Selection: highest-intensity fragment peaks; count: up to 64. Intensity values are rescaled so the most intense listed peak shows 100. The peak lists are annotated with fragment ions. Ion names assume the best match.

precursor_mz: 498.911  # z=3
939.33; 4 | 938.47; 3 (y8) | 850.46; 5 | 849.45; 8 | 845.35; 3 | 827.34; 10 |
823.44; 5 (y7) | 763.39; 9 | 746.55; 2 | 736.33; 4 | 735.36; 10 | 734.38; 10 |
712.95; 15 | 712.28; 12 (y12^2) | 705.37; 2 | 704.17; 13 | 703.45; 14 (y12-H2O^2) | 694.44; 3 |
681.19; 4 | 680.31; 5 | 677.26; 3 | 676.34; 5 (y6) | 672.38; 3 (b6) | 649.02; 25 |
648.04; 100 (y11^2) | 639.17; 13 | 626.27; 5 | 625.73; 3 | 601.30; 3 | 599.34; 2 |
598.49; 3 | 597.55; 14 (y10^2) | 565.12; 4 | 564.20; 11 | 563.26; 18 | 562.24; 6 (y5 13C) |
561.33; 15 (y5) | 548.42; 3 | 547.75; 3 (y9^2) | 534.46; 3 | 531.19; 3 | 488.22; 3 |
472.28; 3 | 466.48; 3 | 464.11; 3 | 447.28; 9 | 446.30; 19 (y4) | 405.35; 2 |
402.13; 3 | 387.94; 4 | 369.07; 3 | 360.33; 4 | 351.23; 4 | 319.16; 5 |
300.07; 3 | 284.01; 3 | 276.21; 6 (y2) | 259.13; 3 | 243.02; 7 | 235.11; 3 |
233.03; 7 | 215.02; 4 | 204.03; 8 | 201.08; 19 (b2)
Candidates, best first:
  AETVRDFDDGLTR [0.99]
Elemental formula: C62H99N19O24
Monoisotopic mass: 1493.7110 Da
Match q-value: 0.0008
Precursor neutral mass: 1493.711 Da
Cleavage: one end was not made by the enzyme

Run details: The sample was obtained from Arabidopsis thaliana. Conditions of this sample: genotype: DCS5 overexpression (YFP tag); treatment: immunoprecipitation bait DCS5 (YFP tag). Protease: trypsin. The measurements used Orbitrap Fusion as the mass spectrometer and HCD for fragmentation. The fragment scans are low resolution (about ±0.5 m/z).